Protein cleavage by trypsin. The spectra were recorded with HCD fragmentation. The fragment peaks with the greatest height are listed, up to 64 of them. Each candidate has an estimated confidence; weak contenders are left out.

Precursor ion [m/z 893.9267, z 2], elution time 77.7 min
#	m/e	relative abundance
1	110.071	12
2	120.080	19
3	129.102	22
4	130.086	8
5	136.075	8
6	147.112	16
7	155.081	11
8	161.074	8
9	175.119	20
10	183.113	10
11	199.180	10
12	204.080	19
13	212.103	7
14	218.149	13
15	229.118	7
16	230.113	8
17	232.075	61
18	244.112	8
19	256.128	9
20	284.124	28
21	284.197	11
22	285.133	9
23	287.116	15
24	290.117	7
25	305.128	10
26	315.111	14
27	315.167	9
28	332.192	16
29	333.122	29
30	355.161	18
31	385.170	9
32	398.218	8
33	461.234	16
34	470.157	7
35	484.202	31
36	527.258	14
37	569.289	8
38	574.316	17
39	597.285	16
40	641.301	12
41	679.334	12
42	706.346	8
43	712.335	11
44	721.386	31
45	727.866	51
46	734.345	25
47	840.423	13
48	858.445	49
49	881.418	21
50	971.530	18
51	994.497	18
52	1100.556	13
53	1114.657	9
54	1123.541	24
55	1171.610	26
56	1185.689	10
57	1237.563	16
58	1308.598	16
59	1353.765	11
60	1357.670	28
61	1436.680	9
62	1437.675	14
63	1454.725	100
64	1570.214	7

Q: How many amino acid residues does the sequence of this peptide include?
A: 16 amino acid residues.

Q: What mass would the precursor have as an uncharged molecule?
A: Result 1785.839 Da; calc: (m/z − 1.00728) × 2.

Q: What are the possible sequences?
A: [Carbamyl]-GMTPGEAEIHFLENAK
Confidence in the match: confident, 99%

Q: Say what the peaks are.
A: {"110.07": "H immonium", "120.08": "F immonium", "129.10": "y1-H2O", "130.09": "y1-NH3", "147.11": "y1", "155.08": "internal-PG", "204.08": "a2", "218.15": "y2", "232.08": "b2", "256.13": "internal-TPG", "284.12": "internal-PGE", "285.13": "internal-HF", "305.13": "a3", "315.11": "b3-H2O", "315.17": "y3-NH3", "332.19": "y3", "333.12": "b3", "355.16": "internal-PGEA", "385.17": "internal-TPGE", "398.22": "internal-IHF", "461.23": "y4", "484.20": "internal-PGEAE", "527.26": "internal-EIHF", "574.32": "y5", "597.29": "internal-PGEAEI", "679.33": "y12++", "721.39": "y6", "727.87": "y13++", "858.45": "y7", "971.53": "y8", "1171.61": "y10", "1308.60": "b12-H2O", "1357.67": "y12", "1454.73": "y13"}

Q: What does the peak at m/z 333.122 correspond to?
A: The signal at m/z 333.122 is annotated b3: the first 3 residues (GMT), charge 1+.

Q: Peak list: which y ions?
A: y1, y2, y3, y4, y5, y6, y7, y8, y10, y12 and y13.